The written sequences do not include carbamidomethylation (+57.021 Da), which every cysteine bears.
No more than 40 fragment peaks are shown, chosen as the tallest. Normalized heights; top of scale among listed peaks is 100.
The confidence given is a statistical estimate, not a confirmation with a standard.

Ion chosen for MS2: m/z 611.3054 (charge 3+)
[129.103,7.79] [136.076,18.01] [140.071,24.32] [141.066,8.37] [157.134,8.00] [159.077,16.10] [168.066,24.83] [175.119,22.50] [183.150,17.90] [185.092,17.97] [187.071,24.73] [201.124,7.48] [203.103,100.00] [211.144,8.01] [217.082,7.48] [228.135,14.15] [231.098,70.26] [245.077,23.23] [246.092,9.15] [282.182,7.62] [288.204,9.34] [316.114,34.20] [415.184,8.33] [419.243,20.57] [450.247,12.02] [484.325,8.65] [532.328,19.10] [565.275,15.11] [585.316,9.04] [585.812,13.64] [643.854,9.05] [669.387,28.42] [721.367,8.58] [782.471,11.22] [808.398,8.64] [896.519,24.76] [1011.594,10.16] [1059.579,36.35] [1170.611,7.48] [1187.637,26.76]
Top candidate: TEADEVQYNLHIMLR
Assignment confidence: 99%
Mods: none
Molecular formula: C79H126N22O26S
Mass error: +0.5 ppm
Intensity explained: 72%
Bond coverage: 11 of 14
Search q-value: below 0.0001
Protein's organism: Paracoccus denitrificans
Precursor neutral mass: 1830.894 Da
Residues whose order the peaks leave open: T1-E2, A3-E5
Identified fragments: 203.10 a2, 231.10 b2, 1059.58 y8, 316.11 internal EAD, 669.39 y5, 1187.64 y9, 896.52 y7, 187.07 internal AD, 245.08 internal DE, 175.12 y1, 419.24 y3, 532.33 y4, 136.08 imm. Y, 159.08 internal AD-28, 228.14 internal VQ, 585.81 y9-17(2+), 782.47 y6, 288.20 y2, 643.85 y10(2+), 415.18 internal ADEV, 217.08 internal DE-28, 1170.61 y9-17

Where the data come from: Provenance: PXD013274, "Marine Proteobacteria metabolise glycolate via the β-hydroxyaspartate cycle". The material is from Paracoccus denitrificans PD1222. Recorded for this sample: strain: PD1222; material: cells; time: mid-exponential phase; extract: SDS lysate, tryptic peptides (SP3). Peptides were generated by digestion with trypsin. The measurements were made on Q Exactive.